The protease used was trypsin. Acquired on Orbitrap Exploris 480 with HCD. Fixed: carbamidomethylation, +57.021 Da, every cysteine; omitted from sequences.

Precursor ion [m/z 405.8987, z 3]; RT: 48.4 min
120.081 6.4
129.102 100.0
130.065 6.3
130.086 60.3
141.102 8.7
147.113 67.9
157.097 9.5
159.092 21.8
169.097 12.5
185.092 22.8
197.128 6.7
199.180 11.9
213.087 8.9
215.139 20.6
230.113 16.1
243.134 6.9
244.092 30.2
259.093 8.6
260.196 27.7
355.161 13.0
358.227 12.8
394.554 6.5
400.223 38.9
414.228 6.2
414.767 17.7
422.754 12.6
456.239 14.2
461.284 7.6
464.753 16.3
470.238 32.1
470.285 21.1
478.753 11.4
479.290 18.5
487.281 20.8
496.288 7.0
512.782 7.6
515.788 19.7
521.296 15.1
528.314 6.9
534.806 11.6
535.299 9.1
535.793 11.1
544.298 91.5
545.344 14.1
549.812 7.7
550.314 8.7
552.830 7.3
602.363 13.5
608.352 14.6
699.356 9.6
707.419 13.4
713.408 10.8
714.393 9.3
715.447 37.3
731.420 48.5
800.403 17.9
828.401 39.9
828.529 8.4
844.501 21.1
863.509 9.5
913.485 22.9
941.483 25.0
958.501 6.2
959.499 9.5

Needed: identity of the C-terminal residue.
Lysine, symbol K.

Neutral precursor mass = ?
The calculation (m/z − 1.00728) × 3 returns 1214.674 Da.

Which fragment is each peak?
{"y1": 147.113, "y2": 260.196, "y4": 545.344, "y5": 731.420, "y6": 844.501, "y6++": 422.754, "y7++": 487.281, "y8++": 515.788, "y9++": 544.298, "b7++": 414.228, "b8++": 478.753, "b9++": 535.299, "y1-H2O": 129.102, "y1-NH3": 130.086, "y4-NH3": 528.314, "y5-H2O": 713.408, "y5-NH3": 714.393, "y9-NH3++": 535.793, "b2-NH3": 169.097, "b4-NH3": 355.161, "b8-NH3++": 470.238, "precursor-NH3+++": 400.223, "EL-CO internal": 215.139, "EL internal": 243.134, "GGE internal": 244.092, "imm(W)": 159.092}

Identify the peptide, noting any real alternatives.
  KGGELWRELK (firm)

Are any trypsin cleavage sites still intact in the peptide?
No cut occurred after K1 and R7, so the count is 2.